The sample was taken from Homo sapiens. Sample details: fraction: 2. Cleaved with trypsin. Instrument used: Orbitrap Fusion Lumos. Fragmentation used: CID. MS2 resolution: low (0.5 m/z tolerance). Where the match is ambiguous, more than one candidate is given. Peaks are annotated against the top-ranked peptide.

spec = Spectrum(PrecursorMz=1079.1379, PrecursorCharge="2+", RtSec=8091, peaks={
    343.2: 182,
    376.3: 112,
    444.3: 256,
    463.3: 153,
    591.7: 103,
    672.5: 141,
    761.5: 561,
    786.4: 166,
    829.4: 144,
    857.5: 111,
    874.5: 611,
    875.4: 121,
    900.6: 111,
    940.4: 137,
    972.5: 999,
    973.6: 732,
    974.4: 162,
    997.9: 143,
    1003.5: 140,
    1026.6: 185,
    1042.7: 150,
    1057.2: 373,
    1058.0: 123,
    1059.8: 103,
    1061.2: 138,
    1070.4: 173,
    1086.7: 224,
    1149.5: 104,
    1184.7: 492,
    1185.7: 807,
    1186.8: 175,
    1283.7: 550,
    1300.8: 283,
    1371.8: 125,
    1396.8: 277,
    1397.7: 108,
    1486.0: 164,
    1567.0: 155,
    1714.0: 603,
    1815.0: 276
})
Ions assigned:
343.2 b1
376.3 y1
444.3 b2
463.3 y2
672.5 b4
761.5 y5
786.4 b5
857.5 b6
874.5 y6
875.4 y6 13C
972.5 b7
973.6 y7
1070.4 precursor-H2O++
1086.7 y8
1184.7 b9
1185.7 y9
1186.8 y9 13C
1283.7 b10
1300.8 y10
1371.8 y11
1396.8 b11
1397.7 b11 13C
1486.0 y12
1567.0 b13
1714.0 y14
1815.0 y15
Match: [TMT6plex]-ITPMNADVIVLGLQSK[TMT6plex], probability 0.99
PTMs: a TMT 6/10/11-plex tag on the N-terminus and a TMT 6/10/11-plex tag on K16
Chemical formula: C91[13C]8H171N21[15N]2O27S
Calculated monoisotopic mass: 2156.2645 Da
Mass error: -1.5 ppm
Intensity explained: 80%
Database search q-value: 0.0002
From protein: Actin filament-associated protein 1-like 2 (AFAP1L2, Q8N4X5)
Residues: 241-256
Protein's organism: Homo sapiens
Stretches of unproven order: P3-M4, G12-L13